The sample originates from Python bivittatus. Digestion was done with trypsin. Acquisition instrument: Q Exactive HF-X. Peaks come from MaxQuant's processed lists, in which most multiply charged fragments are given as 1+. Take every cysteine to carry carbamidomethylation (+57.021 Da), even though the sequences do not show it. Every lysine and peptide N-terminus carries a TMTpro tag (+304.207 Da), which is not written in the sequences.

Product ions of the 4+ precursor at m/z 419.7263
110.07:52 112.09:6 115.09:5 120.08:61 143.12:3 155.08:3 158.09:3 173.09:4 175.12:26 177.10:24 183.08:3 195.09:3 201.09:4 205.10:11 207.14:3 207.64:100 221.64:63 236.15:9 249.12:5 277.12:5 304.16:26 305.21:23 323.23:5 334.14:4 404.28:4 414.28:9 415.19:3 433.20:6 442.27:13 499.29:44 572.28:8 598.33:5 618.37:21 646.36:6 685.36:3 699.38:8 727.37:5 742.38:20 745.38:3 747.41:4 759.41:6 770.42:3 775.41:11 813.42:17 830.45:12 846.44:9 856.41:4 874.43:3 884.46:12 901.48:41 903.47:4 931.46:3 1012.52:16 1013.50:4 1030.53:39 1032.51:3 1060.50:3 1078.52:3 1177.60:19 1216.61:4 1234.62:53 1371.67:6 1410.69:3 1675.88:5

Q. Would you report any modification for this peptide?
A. No modifications to list.

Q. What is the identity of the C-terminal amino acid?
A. R = arginine.

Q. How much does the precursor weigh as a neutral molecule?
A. The neutral mass is 1674.876 Da, from (m/z − 1.00728) × 4.

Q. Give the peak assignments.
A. y1 at 175.12; y2 at 304.16; y3 at 433.20; y6 at 759.41; y7 at 830.45; y8 at 901.48; y9 at 1030.53; y10 at 1177.60; y11 at 1234.62; b1 at 442.27; b1^2+ at 221.64; b2 at 499.29; b3 at 646.36; b4 at 775.41; b5 at 846.44; y1-17 at 158.09; y3-18 at 415.19; y4-17 at 572.28; y5-17 at 685.36; y6-17 at 742.38; y7-17 at 813.42; y8-17 at 884.46; y9-18 at 1012.52; y9-17 at 1013.50; y11-18 at 1216.61; a1 at 414.28; a3 at 618.37; a4 at 747.41; p at 1675.88; internal-EA-28 at 173.09; internal-GF-28 at 177.10; internal-EA-18 at 183.08; internal-EA at 201.09; internal-GF at 205.10; internal-FE-28 at 249.12; internal-FE at 277.12; internal-GFE at 334.14; imm H at 110.07; imm R-17 at 112.09; imm F at 120.08; whole tag at 305.21

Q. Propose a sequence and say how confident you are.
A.
1. HGFEAAGLREER	0.99

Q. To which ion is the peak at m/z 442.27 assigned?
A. The ion b1 gives the peak at m/z 442.27; it corresponds to the first residue (H), charge 1+.

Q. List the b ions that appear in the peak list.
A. b1, b2, b3, b4 and b5.

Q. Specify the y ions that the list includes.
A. y1, y2, y3, y6, y7, y8, y9, y10 and y11.

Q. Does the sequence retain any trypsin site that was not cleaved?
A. The enzyme failed to cut after R9, giving a count of 1.